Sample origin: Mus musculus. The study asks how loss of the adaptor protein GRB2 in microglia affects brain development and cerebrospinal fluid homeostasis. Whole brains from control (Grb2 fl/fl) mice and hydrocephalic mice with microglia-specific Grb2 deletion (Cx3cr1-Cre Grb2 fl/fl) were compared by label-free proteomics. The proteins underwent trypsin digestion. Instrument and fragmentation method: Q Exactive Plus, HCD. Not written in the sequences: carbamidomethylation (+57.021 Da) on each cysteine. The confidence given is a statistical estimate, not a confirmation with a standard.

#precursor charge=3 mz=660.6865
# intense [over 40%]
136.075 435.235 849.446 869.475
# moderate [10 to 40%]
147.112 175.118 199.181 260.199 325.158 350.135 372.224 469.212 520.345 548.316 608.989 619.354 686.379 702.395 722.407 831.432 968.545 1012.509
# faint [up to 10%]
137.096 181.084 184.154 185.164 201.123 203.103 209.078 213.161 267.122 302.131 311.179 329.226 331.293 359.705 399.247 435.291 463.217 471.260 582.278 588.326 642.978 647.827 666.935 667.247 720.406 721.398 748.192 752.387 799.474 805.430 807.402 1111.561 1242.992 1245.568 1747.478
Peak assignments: y1 +K at 147.11 | y2 +L at 260.20 | y4 +FL at 520.35 | y6 +SD at 722.41 | y7 +F at 869.48 | y8 +V at 968.55 | b4 at 435.24 | b5 +L at 548.32 | b6 +A at 619.35 | b7 +T at 720.41 | b8 +E at 849.45 | b9 +Y at 1012.51 | b7-H2O at 702.40 | b8-H2O at 831.43 | int(FSD) at 350.14 | int(SDFL) at 463.22 | imm(Y) at 136.08
Candidate sequences:
- (+42.01)-AIAHLATEYVFSDFLLK (very strong, 99%)
Modified residues: acetylation on the N-terminus; Precursor error: -1.4 ppm; Intensity explained: 62%; Backbone bonds with an ion: 11 of 16; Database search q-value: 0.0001; Source protein: Pannexin-1 (Panx1, Q9JIP4); Protein's organism: Mus musculus; Order taken from the database: A1-H4, S12-D13, F14-L15